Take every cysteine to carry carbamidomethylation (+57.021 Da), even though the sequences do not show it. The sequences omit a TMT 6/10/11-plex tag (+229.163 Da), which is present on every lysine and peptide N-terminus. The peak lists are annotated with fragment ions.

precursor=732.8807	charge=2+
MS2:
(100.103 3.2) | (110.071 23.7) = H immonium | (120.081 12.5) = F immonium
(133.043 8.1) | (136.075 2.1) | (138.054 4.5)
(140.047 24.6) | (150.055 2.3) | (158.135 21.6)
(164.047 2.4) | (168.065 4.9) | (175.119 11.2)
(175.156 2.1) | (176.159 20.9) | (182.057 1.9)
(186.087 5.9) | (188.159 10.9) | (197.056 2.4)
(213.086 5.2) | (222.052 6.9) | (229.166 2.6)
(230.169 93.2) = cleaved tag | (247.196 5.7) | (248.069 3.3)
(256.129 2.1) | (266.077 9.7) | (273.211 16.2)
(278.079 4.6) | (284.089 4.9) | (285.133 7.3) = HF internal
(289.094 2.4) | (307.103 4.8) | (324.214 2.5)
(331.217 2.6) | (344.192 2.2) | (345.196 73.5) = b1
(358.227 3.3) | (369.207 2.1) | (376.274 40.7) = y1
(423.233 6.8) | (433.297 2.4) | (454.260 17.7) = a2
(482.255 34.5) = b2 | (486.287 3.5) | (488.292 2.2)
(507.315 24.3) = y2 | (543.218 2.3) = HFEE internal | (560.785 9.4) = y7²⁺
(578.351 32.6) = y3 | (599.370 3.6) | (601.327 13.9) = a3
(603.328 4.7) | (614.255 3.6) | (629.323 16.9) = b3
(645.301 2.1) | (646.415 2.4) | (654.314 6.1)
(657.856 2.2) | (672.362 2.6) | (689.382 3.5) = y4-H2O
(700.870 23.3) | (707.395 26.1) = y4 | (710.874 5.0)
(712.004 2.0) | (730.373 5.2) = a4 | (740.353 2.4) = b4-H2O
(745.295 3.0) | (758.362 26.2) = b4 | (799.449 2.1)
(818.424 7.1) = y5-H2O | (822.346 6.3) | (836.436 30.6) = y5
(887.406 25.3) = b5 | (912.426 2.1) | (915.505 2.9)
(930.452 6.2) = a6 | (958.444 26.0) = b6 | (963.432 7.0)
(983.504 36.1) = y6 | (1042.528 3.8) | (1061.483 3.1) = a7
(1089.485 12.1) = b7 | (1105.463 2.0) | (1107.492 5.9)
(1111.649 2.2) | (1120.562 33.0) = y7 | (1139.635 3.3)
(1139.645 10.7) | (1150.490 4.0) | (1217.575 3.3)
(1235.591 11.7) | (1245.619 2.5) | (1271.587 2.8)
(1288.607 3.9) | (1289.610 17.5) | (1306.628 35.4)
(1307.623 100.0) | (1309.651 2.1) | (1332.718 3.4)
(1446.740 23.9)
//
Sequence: DHFEEAMK
Confidence in the match: 0.99
Other possibilities: -
Molecular formula: C59[13C]8H103N13[15N]2O19S; Monoisotopic mass: 1463.7484 Da; Error: -1.1 ppm; Explained intensity: 54%; Bond coverage: 7 of 7; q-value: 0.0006; Protein match: vesicle-fusing ATPase (NEMVEDRAFT_v1g190325, A7SJ61); Location: 730-737; Stretches of unproven order: none

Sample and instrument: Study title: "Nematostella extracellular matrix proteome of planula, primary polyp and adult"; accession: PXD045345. Species: Nematostella vectensis. Conditions of this sample: material: decellularized mesoglea (extracellular matrix). The enzyme used for digestion was trypsin. MS used: Q Exactive.